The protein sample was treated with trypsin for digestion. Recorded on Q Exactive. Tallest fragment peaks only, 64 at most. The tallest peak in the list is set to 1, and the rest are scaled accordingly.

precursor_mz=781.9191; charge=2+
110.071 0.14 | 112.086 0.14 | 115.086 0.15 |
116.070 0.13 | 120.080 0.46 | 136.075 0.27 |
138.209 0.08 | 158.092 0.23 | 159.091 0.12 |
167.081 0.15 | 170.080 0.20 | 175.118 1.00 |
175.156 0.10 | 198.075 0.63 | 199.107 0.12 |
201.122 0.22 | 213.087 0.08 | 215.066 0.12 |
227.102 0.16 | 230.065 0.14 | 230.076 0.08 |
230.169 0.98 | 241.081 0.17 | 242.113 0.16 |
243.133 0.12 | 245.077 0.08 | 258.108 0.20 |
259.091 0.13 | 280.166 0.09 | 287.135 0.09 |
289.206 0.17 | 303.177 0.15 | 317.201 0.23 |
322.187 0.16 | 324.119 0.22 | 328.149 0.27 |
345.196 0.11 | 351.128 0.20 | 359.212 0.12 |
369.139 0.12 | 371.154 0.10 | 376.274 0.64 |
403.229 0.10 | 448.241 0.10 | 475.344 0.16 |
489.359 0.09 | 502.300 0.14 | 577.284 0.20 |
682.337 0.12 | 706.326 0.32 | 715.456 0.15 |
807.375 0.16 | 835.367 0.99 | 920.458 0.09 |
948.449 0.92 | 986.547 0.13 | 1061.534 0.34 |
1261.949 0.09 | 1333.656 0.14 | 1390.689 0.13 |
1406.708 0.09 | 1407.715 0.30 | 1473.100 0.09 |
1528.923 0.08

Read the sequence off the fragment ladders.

The precursor ion at m/z 781.9191 carries charge 2+, so its neutral mass is 1561.824 Da.

From a start of water plus a proton (19.018), the y ions read from the C-terminal end:
y1 175.118: +156.100 = R
y3 403.229: +228.111 = tentatively D + L/I, or E + V, or M + P, order unknown
y4 502.300: +99.071 = V
y? 986.547: +484.247 = a gap, not read here
Delta mass, final y ion to intact peptide (MH+): 576.28 = a gap, not read here

From a start of one proton (1.007), the b ions read from the N-terminal end:
b1 317.201: +316.194 = S with the terminal +229.16
b2 448.241: +131.040 = M
b3 577.284: +129.043 = E
b4 706.326: +129.042 = E
b5 835.367: +129.041 = possibly E
b6 948.449: +113.082 = L/I
b7 1061.534: +113.085 = L/I

The steps fix [+229.1629]-SMEE[129.041]LLV[228.111]R, where a mass stands for residues that they leave open. L stands for leucine or isoleucine, which have the same mass.

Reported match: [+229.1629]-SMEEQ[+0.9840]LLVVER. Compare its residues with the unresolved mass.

Gap 129.041 -> Q[+0.9840] (129.043)
Gap 228.111 -> VE (228.111)
Peptide mass: 1561.822 Da (calculated).

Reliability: 0.99
Peak annotations:
| m/z | ion |
|---|---|
| 112.086 | imm. R-NH3 |
| 158.092 | y1-NH3 |
| 175.118 | y1 |
| 230.169 | tag ion |
| 287.135 | y2-NH3 |
| 289.206 | a1 |
| 317.201 | b1 |
| 403.229 | y3 |
| 448.241 | b2 |
| 502.300 | y4 |
| 577.284 | b3 |
| 706.326 | b4 |
| 807.375 | a5 |
| 835.367 | b5 |
| 920.458 | a6 |
| 948.449 | b6 |
| 986.547 | y8 |
| 1061.534 | b7 |